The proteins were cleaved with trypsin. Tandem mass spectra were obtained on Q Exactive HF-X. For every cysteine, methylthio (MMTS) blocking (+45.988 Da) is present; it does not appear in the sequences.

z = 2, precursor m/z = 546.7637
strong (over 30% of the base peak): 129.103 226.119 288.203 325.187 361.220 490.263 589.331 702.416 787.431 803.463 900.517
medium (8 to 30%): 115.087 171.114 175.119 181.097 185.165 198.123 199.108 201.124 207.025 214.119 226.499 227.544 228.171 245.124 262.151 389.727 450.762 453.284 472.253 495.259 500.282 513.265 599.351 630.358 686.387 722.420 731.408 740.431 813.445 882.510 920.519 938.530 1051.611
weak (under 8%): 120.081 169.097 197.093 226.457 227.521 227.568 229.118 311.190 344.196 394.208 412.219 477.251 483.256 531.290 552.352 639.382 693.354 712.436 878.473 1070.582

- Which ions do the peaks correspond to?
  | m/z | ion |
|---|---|
| 288.203 | y2 |
| 787.431 | y7 |
| 175.119 | y1 |
| 500.282 | y4 |
| 686.387 | y6 |
| 207.025 | b2 |
| 599.351 | y5 |
| 483.256 | y4-NH3 |

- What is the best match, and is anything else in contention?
  CGVTSVPDIR
Posterior probability: 0.99